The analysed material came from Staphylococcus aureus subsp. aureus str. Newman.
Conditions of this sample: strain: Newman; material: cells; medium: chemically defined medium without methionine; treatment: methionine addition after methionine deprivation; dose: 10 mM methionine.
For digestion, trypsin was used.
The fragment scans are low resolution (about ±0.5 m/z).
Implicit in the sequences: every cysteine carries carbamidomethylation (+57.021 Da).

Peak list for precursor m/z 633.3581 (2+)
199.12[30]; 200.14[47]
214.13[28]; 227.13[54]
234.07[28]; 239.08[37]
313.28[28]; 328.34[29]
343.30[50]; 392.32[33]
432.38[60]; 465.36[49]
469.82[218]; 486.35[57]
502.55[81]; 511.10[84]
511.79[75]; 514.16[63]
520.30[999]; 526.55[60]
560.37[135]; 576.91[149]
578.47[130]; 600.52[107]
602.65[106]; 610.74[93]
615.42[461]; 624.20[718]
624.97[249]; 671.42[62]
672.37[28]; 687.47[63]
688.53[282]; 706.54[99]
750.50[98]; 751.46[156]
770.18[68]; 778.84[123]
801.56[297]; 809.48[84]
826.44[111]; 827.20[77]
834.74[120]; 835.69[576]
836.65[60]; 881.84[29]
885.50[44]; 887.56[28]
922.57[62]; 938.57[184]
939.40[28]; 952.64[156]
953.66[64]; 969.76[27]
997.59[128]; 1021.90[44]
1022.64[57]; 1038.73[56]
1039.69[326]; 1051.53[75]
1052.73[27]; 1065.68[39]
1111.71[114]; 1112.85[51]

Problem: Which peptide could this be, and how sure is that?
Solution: IITHLQQYNK(+8) (secure, 99%)

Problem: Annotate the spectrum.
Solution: 432.38 -> y(3); 560.37 -> y(4); 801.56 -> y(6); 938.57 -> y(7); 469.82 -> y(7)(2+); 1039.69 -> y(8); 520.30 -> y(8)(2+); 576.91 -> y(9)(2+); 227.13 -> b(2); 328.34 -> b(3); 465.36 -> b(4); 578.47 -> b(5); 706.54 -> b(6); 997.59 -> b(8); 1111.71 -> b(9); 671.42 -> y(5)-NH3; 1022.64 -> y(8)-NH3; 688.53 -> y(5) or b(6)-H2O; 624.20 -> parent-H2O(2+); 672.37 -> y(5)-NH3+i; 939.40 -> y(7)+i; 1112.85 -> b(9)+i

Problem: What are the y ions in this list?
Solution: y3, y4, y6, y7, y8 and y9.

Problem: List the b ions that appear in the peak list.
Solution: b2, b3, b4, b5, b6, b8 and b9.

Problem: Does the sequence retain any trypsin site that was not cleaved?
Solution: No site was missed.